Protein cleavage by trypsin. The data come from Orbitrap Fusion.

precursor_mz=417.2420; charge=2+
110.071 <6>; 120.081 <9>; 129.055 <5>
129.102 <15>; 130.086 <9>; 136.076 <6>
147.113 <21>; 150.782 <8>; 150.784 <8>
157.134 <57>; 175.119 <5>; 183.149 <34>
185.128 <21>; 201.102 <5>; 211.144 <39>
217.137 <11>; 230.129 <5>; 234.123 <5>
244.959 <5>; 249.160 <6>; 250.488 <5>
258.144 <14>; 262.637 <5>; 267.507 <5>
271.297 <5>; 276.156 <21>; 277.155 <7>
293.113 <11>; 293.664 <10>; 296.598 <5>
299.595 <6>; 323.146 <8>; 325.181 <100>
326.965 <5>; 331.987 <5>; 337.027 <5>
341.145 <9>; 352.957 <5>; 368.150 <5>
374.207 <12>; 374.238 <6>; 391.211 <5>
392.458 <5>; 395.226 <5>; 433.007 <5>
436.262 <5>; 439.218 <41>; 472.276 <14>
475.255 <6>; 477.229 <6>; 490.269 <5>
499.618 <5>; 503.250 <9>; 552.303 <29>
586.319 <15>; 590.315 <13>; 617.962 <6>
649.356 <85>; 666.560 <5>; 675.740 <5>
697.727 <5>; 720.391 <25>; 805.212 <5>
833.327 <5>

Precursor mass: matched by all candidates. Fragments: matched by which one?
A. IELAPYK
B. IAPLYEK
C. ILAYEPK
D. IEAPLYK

(B)
Matched ions (b and y): 2 for A, 8 for B, 3 for C and 2 for D.

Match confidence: 99%
Annotation:
147.113 y1
276.156 y2
439.218 y3
552.303 y4
649.356 y5
325.181 y5++
720.391 y6
185.128 b2
129.102 y1-H2O
130.086 y1-NH3
258.144 y2-H2O
157.134 a2
183.149 internal PL-CO
211.144 internal PL
249.160 internal LY-CO
277.155 internal LY
293.113 internal YE
374.207 internal PLY
503.250 internal PLYE
136.076 imm. Y